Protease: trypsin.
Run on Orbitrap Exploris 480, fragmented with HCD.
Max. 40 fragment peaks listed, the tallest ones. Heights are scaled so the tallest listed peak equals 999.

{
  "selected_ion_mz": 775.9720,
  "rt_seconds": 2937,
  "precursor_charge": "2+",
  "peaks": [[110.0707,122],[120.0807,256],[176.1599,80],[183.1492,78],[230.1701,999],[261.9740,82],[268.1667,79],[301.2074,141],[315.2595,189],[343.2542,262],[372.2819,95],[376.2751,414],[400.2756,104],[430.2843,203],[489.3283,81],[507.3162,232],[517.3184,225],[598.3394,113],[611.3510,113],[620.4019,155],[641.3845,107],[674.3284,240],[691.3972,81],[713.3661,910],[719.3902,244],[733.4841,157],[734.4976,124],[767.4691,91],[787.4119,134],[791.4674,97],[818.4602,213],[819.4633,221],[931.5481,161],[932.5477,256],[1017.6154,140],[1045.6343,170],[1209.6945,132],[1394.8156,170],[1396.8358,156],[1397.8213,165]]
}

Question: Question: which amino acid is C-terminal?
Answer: K (lysine).

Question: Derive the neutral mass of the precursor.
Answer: 1549.929 Da = 2 × (m/z − 1.00728).

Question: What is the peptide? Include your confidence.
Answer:
  [+229.1629]-LSSW[+15.9949]VLLMK[+229.1629] (0.90)

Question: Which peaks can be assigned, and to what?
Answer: 376.2751: y1 +K[+229.1629], 507.3162: y2 +M, 620.4019: y3 +L, 733.4841: y4 +L, 343.2542: b1 +[+229.1629]-L, 430.2843: b2 +S, 517.3184: b3 +S, 719.3902: b4 +W[+15.9949], 818.4602: b5 +V, 931.5481: b6 +L, 315.2595: a1, 489.3283: a3, 691.3972: a4, 230.1701: whole tag, 819.4633: b5 isotope

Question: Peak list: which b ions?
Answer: b1, b2, b3, b4, b5 and b6.